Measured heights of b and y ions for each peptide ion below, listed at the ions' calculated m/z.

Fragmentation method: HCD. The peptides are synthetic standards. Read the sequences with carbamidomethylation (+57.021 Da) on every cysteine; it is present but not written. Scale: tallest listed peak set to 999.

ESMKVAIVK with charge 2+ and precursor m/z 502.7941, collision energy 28
147.1128 999 y1
217.0819 160 b2
246.1812 519 y2
329.2365 60 y6++
348.1224 30 b3
359.2653 110 y3
380.2071 20 b7++
394.7568 260 y7++
430.3024 320 y4
438.2728 609 y8++
476.2173 40 b4
529.3708 529 y5
575.2858 120 b5
646.3229 230 b6
657.4658 440 y6
759.4069 460 b7
788.5063 300 y7
858.4753 200 b8
875.5383 80 y8

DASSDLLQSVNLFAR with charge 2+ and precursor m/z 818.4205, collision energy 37
175.1190 490 y1
187.0713 330 b2
246.1561 240 y2
274.1034 210 b3
393.2245 180 y3
476.1623 200 b5
506.3085 140 y4
620.3515 280 y5
719.4199 180 y6
806.4519 899 y7
934.5105 999 y8
1047.5946 879 y9
1160.6786 180 y10

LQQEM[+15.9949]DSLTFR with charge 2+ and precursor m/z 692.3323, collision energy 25
175.1190 100 y1
242.1499 749 b2
322.1874 140 y2
370.2085 160 b3
423.2350 250 y3
443.2104 20 y7++
499.2511 70 b4
536.3191 80 y4
571.7610 390 y9++
623.3511 170 y5
635.7902 200 y10++
646.2865 30 b5
738.3781 170 y6
761.3134 30 b6
848.3455 20 b7
885.4135 250 y7
961.4295 30 b8
1014.4561 450 y8
1062.4772 20 b9
1142.5146 999 y9
1270.5732 20 y10

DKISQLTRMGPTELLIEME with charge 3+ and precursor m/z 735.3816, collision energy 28
148.0604 579 y1
244.1292 30 b2
279.1009 619 y2
357.2133 20 b3
408.1435 110 y3
521.2276 30 y4
572.3038 30 b5
664.8532 40 b12++
685.3879 30 b6
729.3745 280 b13++
785.9165 719 b14++
842.4586 999 b15++
899.0005 500 b16++
942.5367 30 b8
963.5219 759 b17++
1029.0421 80 b18++
1073.5771 20 b9

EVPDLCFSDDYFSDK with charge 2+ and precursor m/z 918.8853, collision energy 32
147.1128 132 y1
229.1183 147 b2
262.1397 162 y2
326.1711 617 b3
349.1718 455 y3
496.2402 382 y4
642.2479 59 y10++
659.3035 441 y5
698.7899 15 y11++
774.3304 294 y6
804.8298 955 y13++
889.3574 235 y7
976.3894 881 y8
1123.4579 999 y9
1283.4885 808 y10
1396.5725 382 y11
1511.5995 323 y12
1608.6522 264 y13

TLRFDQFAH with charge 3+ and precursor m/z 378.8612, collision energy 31
156.0768 999 y1
186.1237 30 b3++
215.1390 30 b2
227.1139 250 y2
317.1714 10 b5++
371.2401 50 b3
374.1823 100 y3
460.7223 150 y7++
502.2408 30 y4
517.2643 200 y8++
518.3085 10 b4
617.2678 10 y5
633.3355 110 b5
761.3940 30 b6

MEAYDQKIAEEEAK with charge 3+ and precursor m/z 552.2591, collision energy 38
147.1128 529 y1
218.1499 799 y2
261.0904 769 b2
332.1275 280 b3
347.1925 170 y3
459.2505 80 y8++
476.2351 320 y4
523.2798 40 y9++
580.7933 110 y10++
605.2777 290 y5
610.2177 20 b5
662.3250 130 y11++
676.3148 999 y6
697.8436 110 y12++
738.2763 10 b6
762.3648 70 y13++
789.3989 829 y7
917.4938 320 y8
1045.5524 60 y9
1160.5793 150 y10

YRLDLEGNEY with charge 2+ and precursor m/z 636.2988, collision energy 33
182.0812 679 y1
311.1237 40 y2
320.1717 170 b2
395.7083 30 b6++
424.2191 20 b7++
433.2558 60 b3
545.7618 200 b9++
548.2827 939 b4
661.3668 589 b5
790.4094 989 b6
847.4308 619 b7
961.4738 999 b8
1090.5164 430 b9
1108.5270 20 y9

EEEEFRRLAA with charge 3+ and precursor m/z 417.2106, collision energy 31
161.0921 70 y2
259.0925 30 b2
293.6928 50 y5++
367.2270 490 y6++
430.2773 50 y4
431.7483 490 y7++
496.2696 999 y8++
560.7909 260 y9++

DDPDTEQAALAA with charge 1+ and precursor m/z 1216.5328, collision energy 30
328.1139 150 b3
544.1885 290 b5
673.2311 380 b6
801.2897 270 b7
872.3268 869 b8
943.3640 999 b9
1056.4480 300 b10

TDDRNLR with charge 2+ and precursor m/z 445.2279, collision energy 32
175.1190 250 y1
217.0819 50 b2
279.6772 270 y4++
288.2030 50 y2
337.1906 999 y5++
394.7041 30 y6++
402.2459 80 y3
602.2529 40 b5
715.3369 30 b6

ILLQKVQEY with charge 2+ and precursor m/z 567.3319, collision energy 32
182.0812 529 y1
227.1754 999 b2
311.1237 80 y2
340.2595 70 b3
439.1823 100 y3
454.2478 120 y7++
596.4130 50 b5
666.3457 470 y5
695.4814 130 b6
794.4043 410 y6
823.5400 60 b7
907.4883 769 y7
1020.5724 110 y8